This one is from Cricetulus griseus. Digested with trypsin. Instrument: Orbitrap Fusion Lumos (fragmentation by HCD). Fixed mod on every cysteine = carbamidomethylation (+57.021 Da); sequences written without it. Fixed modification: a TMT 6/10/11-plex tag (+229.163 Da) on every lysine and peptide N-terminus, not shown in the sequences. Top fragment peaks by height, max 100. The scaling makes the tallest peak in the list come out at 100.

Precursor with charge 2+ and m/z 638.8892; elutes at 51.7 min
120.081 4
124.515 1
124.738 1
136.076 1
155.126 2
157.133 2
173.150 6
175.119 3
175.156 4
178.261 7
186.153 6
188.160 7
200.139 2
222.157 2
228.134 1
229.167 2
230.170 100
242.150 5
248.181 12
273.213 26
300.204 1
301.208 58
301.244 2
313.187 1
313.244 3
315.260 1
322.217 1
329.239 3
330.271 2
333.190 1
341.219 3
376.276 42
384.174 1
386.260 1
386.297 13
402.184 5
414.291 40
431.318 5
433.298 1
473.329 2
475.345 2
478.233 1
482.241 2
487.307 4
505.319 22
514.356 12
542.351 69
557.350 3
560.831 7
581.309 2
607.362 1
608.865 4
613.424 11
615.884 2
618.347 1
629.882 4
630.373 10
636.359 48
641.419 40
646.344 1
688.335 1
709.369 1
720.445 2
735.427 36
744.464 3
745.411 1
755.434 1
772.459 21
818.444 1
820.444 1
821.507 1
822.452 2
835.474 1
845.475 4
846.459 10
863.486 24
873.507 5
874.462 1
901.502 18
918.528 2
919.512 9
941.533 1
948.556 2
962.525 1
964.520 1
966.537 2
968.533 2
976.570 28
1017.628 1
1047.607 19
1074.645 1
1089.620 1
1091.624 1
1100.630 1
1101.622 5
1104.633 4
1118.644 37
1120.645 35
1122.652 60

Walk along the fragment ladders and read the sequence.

Converting the precursor at m/z 638.8892 (2+) to neutral mass gives 1275.764 Da.

y ladder, starting at 19.018 for water plus a proton, read from the C-terminus:
y1 376.276: +357.258 = K(+229.16)
y2 505.319: +129.043 = E
y3 636.359: +131.040 = M
y4 735.427: +99.068 = V
y5 863.486: +128.059 = Q
y6 976.570: +113.084 = L/I
The last y ion falls 300.20 short of MH+, which corresponds to A with the terminal +229.16

b series (read from the N-terminus; start 1.007, a proton):
b1 301.208: +300.201 = A with the terminal +229.16
b2 414.291: +113.083 = L/I
b3 542.351: +128.060 = Q
b4 641.419: +99.068 = V
b5 772.459: +131.040 = M
b6 901.502: +129.043 = E
How far from the last b ion to MH+ minus water? 357.26 = K(+229.16)

The matched peptide reads ALQVMEK and has a calculated mass of 1275.763 Da. Caveat: nothing in these steps tells L from I.

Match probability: 99%
Peak annotations: {"376.276": "y1", "505.319": "y2", "636.359": "y3", "735.427": "y4", "863.486": "y5", "976.570": "y6", "301.208": "b1", "414.291": "b2", "542.351": "b3", "641.419": "b4", "772.459": "b5", "901.502": "b6", "487.307": "y2-H2O", "618.347": "y3-H2O", "845.475": "y5-H2O", "846.459": "y5-NH3", "755.434": "b5-NH3", "273.213": "a1", "386.297": "a2", "514.356": "a3", "613.424": "a4", "744.464": "a5", "873.507": "a6", "629.882": "prec-H2O++", "630.373": "prec-NH3++", "200.139": "QV-CO internal", "228.134": "QV internal", "242.150": "LQ internal", "341.219": "LQV internal", "230.170": "whole tag"}